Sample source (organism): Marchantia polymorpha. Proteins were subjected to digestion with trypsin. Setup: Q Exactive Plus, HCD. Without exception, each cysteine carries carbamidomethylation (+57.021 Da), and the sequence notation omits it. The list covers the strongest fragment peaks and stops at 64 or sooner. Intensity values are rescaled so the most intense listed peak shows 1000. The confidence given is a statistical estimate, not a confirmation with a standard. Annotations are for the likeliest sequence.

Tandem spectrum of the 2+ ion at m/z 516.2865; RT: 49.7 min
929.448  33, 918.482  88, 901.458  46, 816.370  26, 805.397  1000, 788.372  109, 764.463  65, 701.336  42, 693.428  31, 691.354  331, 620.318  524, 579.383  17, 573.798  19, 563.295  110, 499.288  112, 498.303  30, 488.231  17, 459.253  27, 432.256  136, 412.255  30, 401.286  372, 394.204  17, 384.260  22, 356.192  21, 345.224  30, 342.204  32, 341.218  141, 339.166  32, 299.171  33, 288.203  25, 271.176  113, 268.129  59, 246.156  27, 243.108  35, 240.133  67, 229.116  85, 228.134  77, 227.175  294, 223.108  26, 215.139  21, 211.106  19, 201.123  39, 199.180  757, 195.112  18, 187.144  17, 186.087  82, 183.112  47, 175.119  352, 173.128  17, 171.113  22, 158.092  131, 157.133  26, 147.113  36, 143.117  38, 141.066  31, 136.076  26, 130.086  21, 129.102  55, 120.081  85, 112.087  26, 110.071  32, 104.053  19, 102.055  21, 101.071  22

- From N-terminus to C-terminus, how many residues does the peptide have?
  10 residues in total.

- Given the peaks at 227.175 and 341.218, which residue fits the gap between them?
  A residue mass of 114.043, that of asparagine (N), matches the observed gap of 114.043.

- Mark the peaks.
  175.119 (y1) | 246.156 (y2) | 345.224 (y3) | 432.256 (y4) | 563.295 (y5) | 620.318 (y6) | 691.354 (y7) | 805.397 (y8) | 918.482 (y9) | 227.175 (b2) | 341.218 (b3) | 412.255 (b4) | 158.092 (y1-NH3) | 788.372 (y8-NH3) | 901.458 (y9-NH3) | 199.180 (a2) | 384.260 (a4) | 143.117 (internal VA-CO) | 171.113 (internal VA) | 186.087 (internal NA) | 228.134 (internal LN) | 243.108 (internal NAG) | 299.171 (internal LNA) | 356.192 (internal LNAG) | 104.053 (immonium M) | 112.087 (immonium R-NH3)

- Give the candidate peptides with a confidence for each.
  LLNAGMSVAR (99%)

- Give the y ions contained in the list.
  y1, y2, y3, y4, y5, y6, y7, y8 and y9.

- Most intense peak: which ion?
  Peak at m/z 805.397, assigned y8: the last 8 residues (NAGMSVAR), charge 1+.

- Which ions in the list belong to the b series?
  b2, b3 and b4.

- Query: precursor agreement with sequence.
  Theory gives m/z 516.2870; the error is then -0.9 ppm.